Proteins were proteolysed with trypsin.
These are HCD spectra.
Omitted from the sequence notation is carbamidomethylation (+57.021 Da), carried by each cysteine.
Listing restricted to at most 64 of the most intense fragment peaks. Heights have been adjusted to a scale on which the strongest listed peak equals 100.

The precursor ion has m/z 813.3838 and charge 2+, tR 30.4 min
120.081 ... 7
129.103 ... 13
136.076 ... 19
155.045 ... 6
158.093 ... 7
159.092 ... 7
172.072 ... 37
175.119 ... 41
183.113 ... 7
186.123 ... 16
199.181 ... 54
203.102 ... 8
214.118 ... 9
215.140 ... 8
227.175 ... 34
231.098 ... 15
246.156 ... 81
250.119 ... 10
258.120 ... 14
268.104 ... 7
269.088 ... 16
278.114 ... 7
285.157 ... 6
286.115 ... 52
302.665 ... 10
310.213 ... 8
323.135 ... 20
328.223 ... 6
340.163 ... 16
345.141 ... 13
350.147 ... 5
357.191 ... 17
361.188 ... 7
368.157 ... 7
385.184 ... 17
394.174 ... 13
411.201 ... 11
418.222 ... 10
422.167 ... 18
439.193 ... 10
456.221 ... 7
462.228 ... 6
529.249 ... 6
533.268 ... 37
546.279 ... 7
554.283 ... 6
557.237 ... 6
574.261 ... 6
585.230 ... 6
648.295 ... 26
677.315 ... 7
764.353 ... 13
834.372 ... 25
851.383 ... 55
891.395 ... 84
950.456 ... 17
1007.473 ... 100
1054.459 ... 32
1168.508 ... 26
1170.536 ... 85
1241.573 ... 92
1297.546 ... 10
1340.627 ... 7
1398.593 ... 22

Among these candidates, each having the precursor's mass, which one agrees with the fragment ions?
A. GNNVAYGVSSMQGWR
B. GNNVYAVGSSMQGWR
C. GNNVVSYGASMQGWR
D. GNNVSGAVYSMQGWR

(A)
The matched b and y ions number 14 for A, 12 for B, 10 for C and 10 for D.

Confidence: fairly confident
Labelled peaks:
  1007.473 y9
  1241.573 y11
  1170.536 y10
  851.383 y7
  286.115 b3
  175.119 y1
  172.072 b2
  136.076 imm(Y)
  385.184 b4
  357.191 a4
  950.456 y8
  269.088 b3-NH3
  186.123 internal-NV-CO
  258.120 a3
  764.353 y6
  439.193 b5-NH3
  418.222 y3
  214.118 internal-NV
  546.279 y4
  368.157 b4-NH3
  158.093 y1-NH3
  456.221 b5
  159.092 imm(W)
  677.315 y5
  268.104 b3-H2O
  285.157 internal-NVA
  155.045 b2-NH3
  529.249 y4-NH3
Likely also present: ILTENYGWDATDAR, 2+, precursor 812.89. Ions: b2 227.175, y2 246.156, b3 328.223, y4 462.228, y5 533.268, y6 648.295, y7 834.372, y8 891.395, y9 1054.459, y10 1168.508, y11 1297.546, y12 1398.593